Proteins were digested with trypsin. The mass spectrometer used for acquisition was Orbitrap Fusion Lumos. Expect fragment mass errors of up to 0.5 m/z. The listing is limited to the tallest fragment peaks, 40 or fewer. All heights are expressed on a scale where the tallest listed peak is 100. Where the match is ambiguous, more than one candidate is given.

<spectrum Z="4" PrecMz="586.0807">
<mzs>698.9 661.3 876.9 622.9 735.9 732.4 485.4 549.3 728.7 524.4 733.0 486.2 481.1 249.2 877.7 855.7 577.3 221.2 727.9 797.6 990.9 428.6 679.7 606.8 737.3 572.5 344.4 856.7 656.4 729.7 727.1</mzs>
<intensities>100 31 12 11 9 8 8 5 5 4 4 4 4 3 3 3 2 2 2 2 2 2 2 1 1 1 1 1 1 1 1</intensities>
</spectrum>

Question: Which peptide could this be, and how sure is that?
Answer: FTIDIPSDIKDIKPGQDVLVK
Certainty: 0.99

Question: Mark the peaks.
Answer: {"855.7": "y8+", "549.3": "y10++", "485.4": "y13+++", "876.9": "y16++", "249.2": "b2+", "732.4": "y20+++ or b20+++", "856.7": "y8+ 13C"}

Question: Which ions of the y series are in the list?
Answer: y8, y10, y13 and y16.